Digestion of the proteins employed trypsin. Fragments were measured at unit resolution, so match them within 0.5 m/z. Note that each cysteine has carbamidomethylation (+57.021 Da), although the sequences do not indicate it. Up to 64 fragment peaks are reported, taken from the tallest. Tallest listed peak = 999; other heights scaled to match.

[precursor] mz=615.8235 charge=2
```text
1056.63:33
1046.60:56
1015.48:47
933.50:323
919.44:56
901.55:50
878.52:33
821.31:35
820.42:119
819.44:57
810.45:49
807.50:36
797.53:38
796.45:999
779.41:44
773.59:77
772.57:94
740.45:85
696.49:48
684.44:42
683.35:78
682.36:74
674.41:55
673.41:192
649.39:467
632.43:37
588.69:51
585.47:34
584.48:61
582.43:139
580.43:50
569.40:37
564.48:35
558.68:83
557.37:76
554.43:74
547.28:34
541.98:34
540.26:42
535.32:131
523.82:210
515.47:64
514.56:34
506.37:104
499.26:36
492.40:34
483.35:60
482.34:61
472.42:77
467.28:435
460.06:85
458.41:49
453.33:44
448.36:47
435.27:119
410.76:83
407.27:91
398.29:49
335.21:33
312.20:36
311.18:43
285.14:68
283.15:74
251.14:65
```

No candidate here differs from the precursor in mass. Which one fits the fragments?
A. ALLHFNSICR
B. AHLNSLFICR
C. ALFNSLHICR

A fits best. Count the b and y ions that match: 15 for A, 5 for B and 7 for C.

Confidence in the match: very high
Annotated peaks:
ion	m/z
y6	796.45
y5	649.39
y7^2	467.28
y7	933.50
y8^2	523.82
b5	582.43
y4	535.32
b4	435.27
a4	407.27
a5	554.43
y8	1046.60
b6	696.49
y3	448.36
y6-NH3	779.41
y6 iso1	797.53
y5-NH3	632.43
b5-H2O	564.48
b8-H2O	878.52
y2	335.21
b9	1056.63